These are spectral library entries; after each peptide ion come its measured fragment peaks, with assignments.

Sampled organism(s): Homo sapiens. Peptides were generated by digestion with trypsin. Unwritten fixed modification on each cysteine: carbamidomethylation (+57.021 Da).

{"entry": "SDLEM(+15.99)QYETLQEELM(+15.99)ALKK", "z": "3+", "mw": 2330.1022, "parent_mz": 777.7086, "mz": [114.675,316.150,355.172,387.140,407.735,440.301,446.202,472.043,482.061,523.339,553.302,566.380,574.215,578.069,580.107,592.230,604.064,606.375,608.313,609.076,620.225,636.304,647.839,652.847,658.939,677.545,689.363,689.686,704.684,708.332,709.970,710.415,710.696,711.021,711.369,724.886,736.700,745.886,756.695,757.715,772.370,806.416,806.917,810.433,861.940,870.445,943.970,944.448,977.487,978.537,999.972,1008.435,1008.485,1008.505,1008.958,1008.982,1009.498,1012.378,1016.501,1032.425,1065.038,1066.517,1106.599,1107.601], "intensity": [19,43,16,18,27,17,18,17,18,16,23,21,22,17,18,31,16,18,17,17,17,20,16,22,24,17,21,20,18,27,16,19,31,18,34,20,17,19,18,24,37,30,76,19,22,31,100,20,23,23,32,20,48,20,26,72,66,16,17,16,21,19,16,17], "ion": ["","b3","","","","","","","","","y9++","","b5-H2O","","","b5","","y5","","","","","","","","","","","","","","","","","","y12++","","","","","","y13++","","","y14-NH3++","y14++","y15++","","","","y16-NH3++","","y16++","","","y16++ isotope","","b8","","","y17++","","",""]}
Est. probability: 0.99

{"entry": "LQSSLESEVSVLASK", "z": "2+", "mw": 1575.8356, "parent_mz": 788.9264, "mz": [199.106,208.095,225.125,242.152,270.143,299.171,305.182,312.155,325.192,329.182,371.194,381.148,381.176,397.241,398.201,399.185,416.212,417.197,418.264,426.202,468.208,483.291,501.322,502.304,511.286,517.332,529.294,531.287,604.369,606.360,633.287,645.298,646.303,646.362,647.357,658.335,659.351,688.279,703.434,714.334,723.883,732.386,737.871,758.377,770.917,771.905,779.919,780.425,832.483,845.422,899.570,900.432,919.510,932.433,933.443,941.656,1048.550,1060.518,1095.509,1161.633,1166.549,1248.675,1279.641,1335.699], "intensity": [6,8,9,22,9,13,18,9,6,14,8,6,10,9,21,8,13,13,30,6,6,20,6,6,22,12,14,6,53,7,14,6,11,7,7,11,25,6,26,9,7,11,8,5,8,6,15,26,25,13,12,8,64,6,15,6,87,5,20,32,9,39,9,100], "ion": ["","","b2-NH3","b2","","","y3","b3-NH3","","b3","","","","","b4-H2O","b4-NH3","b4","int. SSLE","y4","","","","","","b5-H2O","y5","b5","","y6","","","","","","","b6","y13-H2O++","","y7","","y14-NH3++","y14++","","","","","p-H2O++","p-NH3++","y8","","","","y9","","","","y10","b10","","y11","","y12","","y13"]}
Est. probability: 0.99